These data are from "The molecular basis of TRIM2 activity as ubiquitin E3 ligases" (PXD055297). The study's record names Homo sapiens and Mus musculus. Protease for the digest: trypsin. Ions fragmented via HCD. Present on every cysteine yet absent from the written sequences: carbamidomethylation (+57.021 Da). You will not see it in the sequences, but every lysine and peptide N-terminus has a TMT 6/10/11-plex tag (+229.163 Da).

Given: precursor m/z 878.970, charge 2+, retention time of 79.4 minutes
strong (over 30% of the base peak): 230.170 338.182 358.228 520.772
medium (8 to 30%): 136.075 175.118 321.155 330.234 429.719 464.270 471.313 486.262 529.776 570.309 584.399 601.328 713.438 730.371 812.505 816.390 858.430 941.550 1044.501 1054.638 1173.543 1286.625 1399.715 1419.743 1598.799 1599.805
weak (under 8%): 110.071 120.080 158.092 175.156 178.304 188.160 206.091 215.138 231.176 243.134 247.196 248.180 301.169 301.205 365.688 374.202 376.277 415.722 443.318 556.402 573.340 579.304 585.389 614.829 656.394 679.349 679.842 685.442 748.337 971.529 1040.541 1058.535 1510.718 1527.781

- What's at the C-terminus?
  Arginine [R].

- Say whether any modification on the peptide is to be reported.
  No.

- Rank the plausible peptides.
  QLLEVELYSDYR 99%

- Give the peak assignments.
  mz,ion
136.075,imm Y
158.092,y1-NH3+
175.118,y1+
215.138,internal LE-CO
230.170,intact tag
243.134,internal LE
321.155,y2-NH3+
330.234,a1+
338.182,y2+
358.228,b1+
443.318,a2+
471.313,b2+
556.402,a3+
584.399,b3+
685.442,a4+
713.438,b4+
812.505,b5+
816.390,y6+
941.550,b6+
1044.501,y8+
1054.638,b7+
1173.543,y9+
1286.625,y10+
1399.715,y11+
1419.743,b10+

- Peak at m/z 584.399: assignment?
  The peak at m/z 584.399 comes from b3+, that is, the first 3 residues (QLL), charge 1+.

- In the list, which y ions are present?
  y1, y2, y6, y8, y9, y10 and y11.

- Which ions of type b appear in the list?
  b1, b2, b3, b4, b5, b6, b7 and b10.

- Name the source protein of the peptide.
  Seipin (Bscl2, Q9Z2E9, Mus musculus), residues 177 to 188.